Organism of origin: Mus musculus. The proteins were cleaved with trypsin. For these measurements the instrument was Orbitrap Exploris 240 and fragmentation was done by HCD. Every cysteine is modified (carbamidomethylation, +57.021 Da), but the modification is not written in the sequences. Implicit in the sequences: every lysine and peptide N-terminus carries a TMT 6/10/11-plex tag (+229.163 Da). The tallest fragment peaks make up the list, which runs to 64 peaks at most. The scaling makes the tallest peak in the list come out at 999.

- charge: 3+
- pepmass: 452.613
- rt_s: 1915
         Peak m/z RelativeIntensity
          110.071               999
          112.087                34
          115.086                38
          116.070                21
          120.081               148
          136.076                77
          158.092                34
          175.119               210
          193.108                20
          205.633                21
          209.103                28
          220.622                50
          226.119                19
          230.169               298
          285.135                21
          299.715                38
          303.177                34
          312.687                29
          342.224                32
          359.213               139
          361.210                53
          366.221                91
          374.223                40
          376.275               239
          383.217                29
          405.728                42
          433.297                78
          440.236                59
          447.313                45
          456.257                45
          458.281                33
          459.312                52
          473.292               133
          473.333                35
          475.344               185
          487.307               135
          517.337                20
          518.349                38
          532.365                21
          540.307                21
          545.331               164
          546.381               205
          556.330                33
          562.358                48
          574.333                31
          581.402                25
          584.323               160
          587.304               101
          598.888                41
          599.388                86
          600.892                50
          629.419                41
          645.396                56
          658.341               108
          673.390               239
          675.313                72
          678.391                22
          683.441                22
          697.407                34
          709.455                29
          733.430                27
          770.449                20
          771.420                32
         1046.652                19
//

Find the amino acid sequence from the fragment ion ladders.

The precursor, m/z 452.613 with charge state 3+, has neutral mass 1354.817 Da.

y series (read from the C-terminus; start 19.018, water plus a proton):
y1 376.275: +357.257 = K(+229.16)
y2 475.344: +99.069 = V
y3 546.381: +71.037 = A
y4 683.441: +137.060 = H
From the final y ion to the whole peptide (MH+): 672.38 = residues left unassigned

b ions read from the N-terminal end; the starting point is a proton (1.007):
b1 361.210: +360.203 = M with the terminal +229.16
b3 545.331: +184.121 = possibly A + L/I (order not shown)
b4 673.390: +128.059 = Q

That gives M(184.121 Da)QHAVK; these steps do not settle the rest.

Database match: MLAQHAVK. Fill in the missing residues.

LA accounts for the 184.121 gap (calc. 184.121).
Total: 1354.816 Da calculated, 1354.817 Da from the precursor.

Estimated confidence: 0.99
Ions assigned: immonium H = 110.071; HA internal = 209.103; intact tag = 230.169; y4^2 = 342.224; b1 = 361.210; y1 = 376.275; b5^2 = 405.728; y2 = 475.344; a3 = 517.337; b3 = 545.331; y3 = 546.381; a4 = 645.396; b4 = 673.390; y4 = 683.441